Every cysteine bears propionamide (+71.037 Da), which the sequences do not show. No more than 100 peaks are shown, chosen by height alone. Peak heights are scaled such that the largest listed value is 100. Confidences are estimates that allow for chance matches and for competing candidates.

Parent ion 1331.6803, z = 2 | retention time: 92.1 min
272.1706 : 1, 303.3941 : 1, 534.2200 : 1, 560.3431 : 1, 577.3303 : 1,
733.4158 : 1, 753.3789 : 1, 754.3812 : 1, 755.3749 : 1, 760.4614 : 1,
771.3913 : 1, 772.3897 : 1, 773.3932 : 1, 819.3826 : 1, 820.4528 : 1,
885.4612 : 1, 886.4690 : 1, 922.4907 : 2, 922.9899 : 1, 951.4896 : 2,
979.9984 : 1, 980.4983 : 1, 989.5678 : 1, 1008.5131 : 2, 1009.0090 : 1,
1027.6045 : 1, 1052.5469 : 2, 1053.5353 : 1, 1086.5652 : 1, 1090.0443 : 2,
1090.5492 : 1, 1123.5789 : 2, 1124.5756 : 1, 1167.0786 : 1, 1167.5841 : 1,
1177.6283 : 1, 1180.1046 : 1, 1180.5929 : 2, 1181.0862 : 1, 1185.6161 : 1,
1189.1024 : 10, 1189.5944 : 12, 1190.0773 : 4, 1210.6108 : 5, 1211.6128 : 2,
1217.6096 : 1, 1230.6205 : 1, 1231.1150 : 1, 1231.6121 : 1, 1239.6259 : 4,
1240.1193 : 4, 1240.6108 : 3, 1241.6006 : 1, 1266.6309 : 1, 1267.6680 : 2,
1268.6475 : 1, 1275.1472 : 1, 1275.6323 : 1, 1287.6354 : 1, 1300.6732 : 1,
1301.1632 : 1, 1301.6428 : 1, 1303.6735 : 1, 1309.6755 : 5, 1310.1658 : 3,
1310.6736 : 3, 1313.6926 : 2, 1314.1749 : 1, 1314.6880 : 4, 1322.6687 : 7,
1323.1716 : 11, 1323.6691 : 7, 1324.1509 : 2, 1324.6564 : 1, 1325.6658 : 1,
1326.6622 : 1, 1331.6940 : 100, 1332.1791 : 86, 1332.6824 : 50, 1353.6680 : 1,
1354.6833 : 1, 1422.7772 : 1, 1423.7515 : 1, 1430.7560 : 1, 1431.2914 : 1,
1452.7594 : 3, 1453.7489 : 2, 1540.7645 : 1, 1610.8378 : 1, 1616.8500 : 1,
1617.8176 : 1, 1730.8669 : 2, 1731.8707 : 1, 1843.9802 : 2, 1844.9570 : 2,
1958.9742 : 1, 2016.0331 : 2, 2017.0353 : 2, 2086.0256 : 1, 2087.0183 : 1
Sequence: none found
Observed mass: 2661.346 Da

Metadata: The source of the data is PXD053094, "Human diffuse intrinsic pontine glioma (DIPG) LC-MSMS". This sample is of Homo sapiens origin. Sample conditions: material: anti-Flag immunoprecipitate from whole-cell lysate; extract: Flag affinity pull-down, SDS-PAGE gel bands. Digestion of the proteins employed trypsin. Acquired on Q Exactive HF with HCD.